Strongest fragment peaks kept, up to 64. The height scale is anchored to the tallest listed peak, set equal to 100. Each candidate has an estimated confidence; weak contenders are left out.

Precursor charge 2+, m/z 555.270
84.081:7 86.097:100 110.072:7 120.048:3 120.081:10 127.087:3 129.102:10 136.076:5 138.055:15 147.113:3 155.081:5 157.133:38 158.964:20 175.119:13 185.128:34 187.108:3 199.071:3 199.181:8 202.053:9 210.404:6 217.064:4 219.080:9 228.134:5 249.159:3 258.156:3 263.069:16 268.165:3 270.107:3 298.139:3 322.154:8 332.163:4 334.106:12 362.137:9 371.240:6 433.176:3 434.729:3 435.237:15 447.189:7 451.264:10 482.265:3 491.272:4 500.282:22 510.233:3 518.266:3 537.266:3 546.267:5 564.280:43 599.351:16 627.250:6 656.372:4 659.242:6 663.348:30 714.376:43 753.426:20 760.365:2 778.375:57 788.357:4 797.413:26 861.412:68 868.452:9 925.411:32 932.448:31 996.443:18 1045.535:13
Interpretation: LAM[+15.9949]DVELM[+15.9949]R, 0.99
Mods: oxidation on M3 and oxidation on M8
Backbone bonds with an ion: 8 of 8
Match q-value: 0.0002
Precursor neutral mass: 1108.525 Da
Order taken from the database: none
Annotation: 86.097 (L/I immonium); 157.133 (a2); 175.119 (y1); 185.128 (b2); 219.080 (int(AM[+15.9949])); 258.156 (y2-CH4SO); 263.069 (int(M[+15.9949]D)); 268.165 (b3-CH4SO); 322.154 (y2); 332.163 (b3); 334.106 (int(AM[+15.9949]D)); 362.137 (int(M[+15.9949]DV)); 371.240 (y3-CH4SO); 433.176 (int(AM[+15.9949]DV)); 435.237 (y3); 447.189 (b4); 500.282 (y4-CH4SO); 546.267 (y4-H2O); 564.280 (y4); 599.351 (y5-CH4SO); 663.348 (y5); 714.376 (y6-CH4SO); 760.365 (y6-H2O); 778.375 (y6); 861.412 (y7-CH4SO); 925.411 (y7); 932.448 (y8-CH4SO); 996.443 (y8)

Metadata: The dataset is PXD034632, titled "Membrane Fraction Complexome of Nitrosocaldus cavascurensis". Organism of origin: Candidatus Nitrosocaldus cavascurensis. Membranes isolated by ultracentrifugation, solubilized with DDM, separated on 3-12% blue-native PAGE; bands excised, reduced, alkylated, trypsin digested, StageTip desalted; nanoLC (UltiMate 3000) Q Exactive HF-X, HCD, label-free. Protein digestion was performed with trypsin. The software merged each recognised isotope cluster into one peak at charge 1.